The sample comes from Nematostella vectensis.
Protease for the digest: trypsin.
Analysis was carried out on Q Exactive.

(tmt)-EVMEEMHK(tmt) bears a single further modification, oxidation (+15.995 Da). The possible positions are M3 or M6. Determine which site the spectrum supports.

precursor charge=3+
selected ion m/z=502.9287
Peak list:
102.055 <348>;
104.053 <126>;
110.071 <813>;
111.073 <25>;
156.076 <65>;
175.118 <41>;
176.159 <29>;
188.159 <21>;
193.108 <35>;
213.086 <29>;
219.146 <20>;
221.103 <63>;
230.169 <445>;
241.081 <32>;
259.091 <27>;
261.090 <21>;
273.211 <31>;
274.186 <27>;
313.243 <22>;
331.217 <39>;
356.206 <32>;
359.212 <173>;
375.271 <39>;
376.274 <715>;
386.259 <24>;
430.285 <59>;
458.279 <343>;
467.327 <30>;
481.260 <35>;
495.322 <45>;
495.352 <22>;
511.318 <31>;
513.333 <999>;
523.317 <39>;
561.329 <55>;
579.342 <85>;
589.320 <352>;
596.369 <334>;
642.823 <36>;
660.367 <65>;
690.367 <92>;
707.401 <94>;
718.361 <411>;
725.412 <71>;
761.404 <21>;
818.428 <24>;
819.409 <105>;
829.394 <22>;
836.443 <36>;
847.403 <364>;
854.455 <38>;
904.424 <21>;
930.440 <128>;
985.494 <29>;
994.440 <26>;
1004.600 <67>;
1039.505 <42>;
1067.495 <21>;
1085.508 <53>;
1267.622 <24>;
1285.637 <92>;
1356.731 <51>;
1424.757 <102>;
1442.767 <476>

Modified at M6: (tmt)-EVMEEM(ox)HK(tmt). Evidence: b3 at 589.320, b4 at 718.361 and b5 at 847.403. Fits M6. Does not fit M3.

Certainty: secure, 99%
Peak labels:
| m/z | ion |
|---|---|
| 513.333 | y2 |
| 110.071 | imm H |
| 376.274 | y1 |
| 230.169 | cleaved tag |
| 718.361 | b4 |
| 847.403 | b5 |
| 589.320 | b3 |
| 102.055 | imm E |
| 458.279 | b2 |
| 596.369 | y3-CH4SO |
| 359.212 | b1 |
| 930.440 | b6-CH4SO |
| 104.053 | imm M |
| 819.409 | a5 |
| 690.367 | a4 |
| 725.412 | y4-CH4SO |
| 660.367 | y3 |
| 430.285 | a2 |
| 561.329 | a3 |
| 495.322 | y2-H2O |
| 331.217 | a1 |
| 854.455 | y5-CH4SO |
| 241.081 | internal EE-H2O |
| 985.494 | y6-CH4SO |
| 259.091 | internal EE |
| 994.440 | b6 |
| 111.073 | imm H 13C |
| 829.394 | b5-H2O |
| 1067.495 | b7-CH4SO |
| 261.090 | internal ME |